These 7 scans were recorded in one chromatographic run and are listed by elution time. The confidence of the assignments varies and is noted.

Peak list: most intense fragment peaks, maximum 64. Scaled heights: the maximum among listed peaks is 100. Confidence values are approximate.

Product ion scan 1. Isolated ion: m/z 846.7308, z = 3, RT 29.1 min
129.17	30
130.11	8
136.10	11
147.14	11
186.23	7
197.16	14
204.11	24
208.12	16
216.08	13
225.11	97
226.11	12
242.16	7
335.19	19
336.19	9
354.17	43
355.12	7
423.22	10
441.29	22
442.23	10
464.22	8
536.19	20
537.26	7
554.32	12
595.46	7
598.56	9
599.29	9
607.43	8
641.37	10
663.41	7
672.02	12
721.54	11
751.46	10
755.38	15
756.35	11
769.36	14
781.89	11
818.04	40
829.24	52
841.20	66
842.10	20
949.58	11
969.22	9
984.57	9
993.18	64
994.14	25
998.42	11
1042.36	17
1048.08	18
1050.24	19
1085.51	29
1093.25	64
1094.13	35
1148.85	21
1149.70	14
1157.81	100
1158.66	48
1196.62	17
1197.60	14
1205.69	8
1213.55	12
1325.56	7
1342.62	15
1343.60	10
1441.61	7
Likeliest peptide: SHESISQLSQVEQSKDYQEMGK
Certainty: 0.99
Formula: C105H168N30O41S | Calculated monoisotopic mass: 2537.1704 Da | Protein's organism: Mus musculus | Measured neutral mass: 2537.171 Da
Labelled peaks:
129.17 → y1-H2O
136.10 → imm(Y)
147.14 → y1
186.23 → y2-H2O
197.16 → a2
204.11 → y2
225.11 → b2
335.19 → y3
354.17 → b3
355.12 → b3 M+1
423.22 → b4-H2O
441.29 → b4
464.22 → y4
536.19 → b5-H2O
537.26 → b5-H2O M+1
554.32 → b5
595.46 → b16+++
599.29 → b11++
607.43 → y10++
641.37 → b6
672.02 → y11++
721.54 → y12++
755.38 → y6
769.36 → b7
818.04 → y21+++
829.24 → y14++
949.58 → y16++
993.18 → y17++
998.42 → y8
1085.51 → y9
1093.25 → y19++
1157.81 → y20++
1196.62 → b11 or b21++
1213.55 → y10
1342.62 → y11
1343.60 → y11 M+1
1441.61 → y12

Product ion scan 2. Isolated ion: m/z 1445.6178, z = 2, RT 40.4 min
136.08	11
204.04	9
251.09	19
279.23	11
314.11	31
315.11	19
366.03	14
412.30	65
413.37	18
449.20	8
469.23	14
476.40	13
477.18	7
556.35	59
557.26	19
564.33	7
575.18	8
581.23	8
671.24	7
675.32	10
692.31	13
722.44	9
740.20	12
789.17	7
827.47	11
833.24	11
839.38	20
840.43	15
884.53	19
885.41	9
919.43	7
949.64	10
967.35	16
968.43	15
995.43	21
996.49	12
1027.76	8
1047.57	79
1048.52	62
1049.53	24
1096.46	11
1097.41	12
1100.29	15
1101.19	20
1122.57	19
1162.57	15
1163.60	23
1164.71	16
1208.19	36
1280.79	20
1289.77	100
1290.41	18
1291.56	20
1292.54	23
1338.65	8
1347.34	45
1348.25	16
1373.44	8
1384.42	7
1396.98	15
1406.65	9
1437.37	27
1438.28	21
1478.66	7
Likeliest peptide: VVDYSQFQESDDADEDYGRDSGPPAK
Certainty: 0.99
Formula: C122H176N32O50 | Calculated monoisotopic mass: 2889.2213 Da | Protein's organism: Mus musculus | Measured neutral mass: 2889.221 Da
Labelled peaks:
136.08 → imm(Y)
314.11 → b3
412.30 → y4
413.37 → y4 M+1
449.20 → a4
469.23 → y5
556.35 → y6
557.26 → y6 M+1
564.33 → b5
671.24 → y7
675.32 → b6-NH3
692.31 → b6
827.47 → y8
839.38 → b7
884.53 → y9
885.41 → y9 M+1
967.35 → b8
1047.57 → y10
1048.52 → y10 M+1
1096.46 → b9
1162.57 → y11
1291.56 → y12
1406.65 → y13

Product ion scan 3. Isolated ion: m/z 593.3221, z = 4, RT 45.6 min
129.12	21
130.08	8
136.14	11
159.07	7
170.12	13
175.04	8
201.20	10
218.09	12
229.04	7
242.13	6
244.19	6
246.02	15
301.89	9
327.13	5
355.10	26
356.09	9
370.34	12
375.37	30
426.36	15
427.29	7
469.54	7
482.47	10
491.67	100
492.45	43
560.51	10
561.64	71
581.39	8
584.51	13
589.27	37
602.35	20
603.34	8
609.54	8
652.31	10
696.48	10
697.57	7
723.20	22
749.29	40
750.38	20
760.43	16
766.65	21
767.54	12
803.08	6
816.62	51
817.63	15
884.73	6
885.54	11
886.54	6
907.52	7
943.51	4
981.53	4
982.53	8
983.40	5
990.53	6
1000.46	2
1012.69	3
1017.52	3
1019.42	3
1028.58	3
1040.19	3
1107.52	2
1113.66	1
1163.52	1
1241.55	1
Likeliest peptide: KEYAKMVQVLQAYCIISAGVR
Certainty: 0.45
Lower-ranked matches: none of these (0.55)
Measured neutral mass: 2369.259 Da
Labelled peaks:
136.14 → imm(Y)
175.04 → y1
301.89 → y6++ or b5-H2O++
491.67 → y9++
602.35 → y6
981.53 → y9
1040.19 → b19-H2O++

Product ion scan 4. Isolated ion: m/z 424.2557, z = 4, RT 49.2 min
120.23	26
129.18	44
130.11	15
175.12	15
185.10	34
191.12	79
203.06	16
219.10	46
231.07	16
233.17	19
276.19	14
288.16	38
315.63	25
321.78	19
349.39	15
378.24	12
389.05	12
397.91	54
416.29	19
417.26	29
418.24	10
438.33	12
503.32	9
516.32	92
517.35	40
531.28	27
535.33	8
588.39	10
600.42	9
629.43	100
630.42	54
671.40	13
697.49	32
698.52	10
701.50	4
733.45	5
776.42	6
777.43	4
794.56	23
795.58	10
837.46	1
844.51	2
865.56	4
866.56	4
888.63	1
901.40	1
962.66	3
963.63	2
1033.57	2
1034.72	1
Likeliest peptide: KSYGVKTVPSLVFIR
Certainty: 0.99
Formula: C80H132N20O20 | Calculated monoisotopic mass: 1692.9927 Da | Protein's organism: Mus musculus | Measured neutral mass: 1692.994 Da
Labelled peaks:
120.23 → imm(F)
175.12 → y1
219.10 → b4++
288.16 → y2
416.29 → y7++
417.26 → y3-H2O
418.24 → y3-H2O M+1
516.32 → y9++ or y4-H2O
535.33 → b5
629.43 → y5-H2O

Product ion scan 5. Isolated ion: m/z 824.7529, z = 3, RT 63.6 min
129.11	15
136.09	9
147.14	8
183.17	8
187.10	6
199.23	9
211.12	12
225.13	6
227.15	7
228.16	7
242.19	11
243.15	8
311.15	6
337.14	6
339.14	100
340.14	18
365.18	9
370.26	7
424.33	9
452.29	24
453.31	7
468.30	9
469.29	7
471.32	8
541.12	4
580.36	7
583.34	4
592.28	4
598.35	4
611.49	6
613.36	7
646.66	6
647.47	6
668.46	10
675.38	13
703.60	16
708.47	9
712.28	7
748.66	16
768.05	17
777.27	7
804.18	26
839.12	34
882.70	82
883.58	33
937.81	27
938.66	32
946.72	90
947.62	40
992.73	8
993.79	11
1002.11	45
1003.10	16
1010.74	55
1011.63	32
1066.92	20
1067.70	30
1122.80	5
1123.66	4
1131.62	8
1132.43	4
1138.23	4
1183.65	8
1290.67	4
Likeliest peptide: [Gln->pyro-Glu]-QVQLQQSGTELVWPGTSVTLSCK
Certainty: 0.90
Formula: C108H174N28O36S | Calculated monoisotopic mass: 2471.2366 Da | Protein's organism: Mus musculus | Measured neutral mass: 2471.237 Da
Labelled peaks:
129.11 → y1-H2O
147.14 → y1
183.17 → a2
211.12 → b2
311.15 → a3
337.14 → y3
339.14 → b3
424.33 → a4
452.29 → b4
453.31 → b4 M+1
580.36 → b5
598.35 → b11++
708.47 → b6
777.27 → b7-H2O
839.12 → y16++
882.70 → y17++
946.72 → y18++
992.73 → y10
1002.11 → y19-H2O++
1010.74 → y19++
1067.70 → y20++
1122.80 → y21-H2O++
1131.62 → y21++

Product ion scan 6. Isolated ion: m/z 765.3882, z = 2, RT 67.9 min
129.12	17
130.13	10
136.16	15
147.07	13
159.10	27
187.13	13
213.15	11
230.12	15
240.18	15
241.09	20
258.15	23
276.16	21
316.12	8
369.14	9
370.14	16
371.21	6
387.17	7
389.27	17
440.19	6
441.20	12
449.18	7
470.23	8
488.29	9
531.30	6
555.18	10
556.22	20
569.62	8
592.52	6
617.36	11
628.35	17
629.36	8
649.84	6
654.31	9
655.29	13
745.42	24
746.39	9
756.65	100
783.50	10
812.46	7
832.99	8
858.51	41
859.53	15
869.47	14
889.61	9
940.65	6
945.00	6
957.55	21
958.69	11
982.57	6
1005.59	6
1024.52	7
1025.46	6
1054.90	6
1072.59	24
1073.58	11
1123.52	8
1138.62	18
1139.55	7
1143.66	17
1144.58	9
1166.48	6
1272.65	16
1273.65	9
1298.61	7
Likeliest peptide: QEEADVIQEVLEK
Certainty: 0.99
Formula: C65H108N16O26 | Calculated monoisotopic mass: 1528.7621 Da | Protein's organism: Mus musculus | Measured neutral mass: 1528.762 Da
Labelled peaks:
129.12 → y1-H2O
147.07 → y1
230.12 → a2
240.18 → b2-H2O
241.09 → b2-NH3
258.15 → b2
276.16 → y2
369.14 → b3-H2O
370.14 → b3-NH3
387.17 → b3
389.27 → y3
440.19 → b4-H2O
441.20 → b4-NH3
488.29 → y4
555.18 → b5-H2O
556.22 → b5-NH3
617.36 → y5
654.31 → b6-H2O
655.29 → b6-NH3
745.42 → y6
746.39 → y6 M+1
756.65 → prec-H2O++
858.51 → y7
859.53 → y7 M+1
940.65 → y8-NH3
957.55 → y8
958.69 → y8 M+1
1024.52 → b9-H2O
1072.59 → y9
1073.58 → y9 M+1
1123.52 → b10-H2O
1143.66 → y10
1144.58 → y10 M+1
1272.65 → y11
1273.65 → y11 M+1

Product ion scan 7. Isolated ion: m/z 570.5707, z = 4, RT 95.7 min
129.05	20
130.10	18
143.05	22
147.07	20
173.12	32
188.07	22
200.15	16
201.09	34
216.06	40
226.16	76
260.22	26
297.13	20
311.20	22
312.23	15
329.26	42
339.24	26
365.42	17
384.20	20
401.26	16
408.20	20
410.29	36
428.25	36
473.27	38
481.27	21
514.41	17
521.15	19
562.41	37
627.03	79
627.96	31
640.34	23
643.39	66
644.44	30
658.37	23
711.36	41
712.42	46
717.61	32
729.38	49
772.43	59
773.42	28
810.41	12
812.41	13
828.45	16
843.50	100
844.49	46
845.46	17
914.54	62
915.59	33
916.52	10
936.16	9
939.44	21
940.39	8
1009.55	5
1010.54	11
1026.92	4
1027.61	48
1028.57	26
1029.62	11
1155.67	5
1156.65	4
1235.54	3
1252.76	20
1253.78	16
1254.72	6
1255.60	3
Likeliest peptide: NTLVTEAVQAPQLAAEAVNVIK
Certainty: 0.99
Formula: C100H171N27O33 | Calculated monoisotopic mass: 2278.2533 Da | Protein's organism: Mus musculus | Measured neutral mass: 2278.254 Da
Labelled peaks:
129.05 → y1-H2O
147.07 → y1
188.07 → a2
216.06 → b2
260.22 → y2
311.20 → b3-H2O
329.26 → b3
365.42 → b7++
428.25 → b4
473.27 → y4
514.41 → y10++ or b10++
627.03 → y12++ or b12++
640.34 → b6-H2O
643.39 → y6
644.44 → y6 M+1
658.37 → b6
711.36 → b7-H2O
729.38 → b7
772.43 → y7
773.42 → y7 M+1
828.45 → b8
843.50 → y8
844.49 → y8 M+1
914.54 → y9
915.59 → y9 M+1
939.44 → b9-NH3
940.39 → b9-NH3 M+1
1027.61 → y10
1028.57 → y10 M+1
1155.67 → y11
1156.65 → y11 M+1
1235.54 → b12-NH3
1252.76 → y12
1253.78 → y12 M+1

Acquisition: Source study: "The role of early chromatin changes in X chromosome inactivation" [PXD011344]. Species sampled: Mus musculus. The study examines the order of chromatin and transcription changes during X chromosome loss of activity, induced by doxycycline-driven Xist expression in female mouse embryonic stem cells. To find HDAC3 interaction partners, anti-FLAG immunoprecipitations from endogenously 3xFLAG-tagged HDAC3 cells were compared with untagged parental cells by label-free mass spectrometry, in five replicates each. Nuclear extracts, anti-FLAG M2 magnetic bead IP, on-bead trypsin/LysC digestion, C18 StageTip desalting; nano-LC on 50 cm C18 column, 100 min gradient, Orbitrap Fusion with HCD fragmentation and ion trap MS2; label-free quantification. Sample conditions: strain: TX1072 female embryonic stem cell line or derived clone; material: embryonic stem cell nuclear extract; extract: anti-FLAG immunoprecipitation, on-bead digest. Proteolytic enzyme: trypsin. Which instrument and fragmentation? Orbitrap Fusion and HCD. Fragment masses are of low resolution, good to about 0.5 m/z.